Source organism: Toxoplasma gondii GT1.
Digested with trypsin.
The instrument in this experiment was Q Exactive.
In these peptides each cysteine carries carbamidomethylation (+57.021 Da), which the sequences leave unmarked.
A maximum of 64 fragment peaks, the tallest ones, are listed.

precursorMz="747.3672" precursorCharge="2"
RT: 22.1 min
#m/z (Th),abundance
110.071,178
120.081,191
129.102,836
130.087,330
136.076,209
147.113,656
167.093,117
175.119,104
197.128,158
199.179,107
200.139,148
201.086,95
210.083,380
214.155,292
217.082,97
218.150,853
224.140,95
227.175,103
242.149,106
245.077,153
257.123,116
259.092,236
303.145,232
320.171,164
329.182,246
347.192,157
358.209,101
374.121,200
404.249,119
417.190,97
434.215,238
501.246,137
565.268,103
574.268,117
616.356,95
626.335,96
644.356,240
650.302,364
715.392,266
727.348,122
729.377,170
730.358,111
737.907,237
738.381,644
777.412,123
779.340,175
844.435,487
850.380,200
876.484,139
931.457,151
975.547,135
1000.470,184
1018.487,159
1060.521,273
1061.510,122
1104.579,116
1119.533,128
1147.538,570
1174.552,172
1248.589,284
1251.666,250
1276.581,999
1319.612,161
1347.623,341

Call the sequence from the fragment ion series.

For the precursor at m/z 747.3672 in charge state 2+, the neutral mass is 1492.720 Da.

y series, C-terminal end first, starting from the mass of water plus a proton (19.018):
y1 147.113: +128.095 = K
y2 218.150: +71.037 = A
y3 347.192: +129.042 = E
y 650.302: +303.110 = a gap of unknown composition
y 779.340: +129.038 = E
y 850.380: +71.040 = A
y 1060.521: +210.141 = possibly L/I + P
y 1174.552: +114.031 = N
How far from the last y ion to MH+? 319.18 = possibly R + Y

Here is the b series, read from the N-terminus and starting from a proton (1.007):
b2 320.171: +319.164 = possibly R + Y
b3 434.215: +114.044 = N
b5 644.356: +210.141 = possibly L/I + P
b6 715.392: +71.036 = A
b7 844.435: +129.043 = E
b8 931.457: +87.022 = S
b9 1018.487: +87.030 = S
b10 1147.538: +129.051 = E
b11 1276.581: +129.043 = E
b12 1347.623: +71.042 = A
The gap from the last b ion to the whole peptide (MH+, less water) is 128.09, which corresponds to K

Sequence with mass gaps: [gap 319.164]N[gap 210.141]AESSEEAK.

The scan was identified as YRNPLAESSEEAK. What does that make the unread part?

319.164 = YR (calculated 319.164)
210.141 = PL (calculated 210.137)
Calculated mass 1492.716 Da; observed 1492.720 Da.

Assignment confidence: 0.99
Marked peaks: 147.113 y1, 218.150 y2, 347.192 y3, 650.302 y6, 779.340 y7, 850.380 y8, 1060.521 y10, 1174.552 y11, 320.171 b2, 434.215 b3, 644.356 b5, 715.392 b6, 844.435 b7, 931.457 b8, 1018.487 b9, 1147.538 b10, 574.268 b10^2, 1276.581 b11, 1347.623 b12, 129.102 y1-18, 130.087 y1-17, 200.139 y2-18, 329.182 y3-18, 303.145 b2-17, 417.190 b3-17, 626.335 b5-18, 1000.470 b9-18, 501.246 b9-17^2, 565.268 b10-18^2, 616.356 a5, 1248.589 a11, 201.086 internal AE, 217.082 internal ES, 259.092 internal EE, 136.076 imm(Y)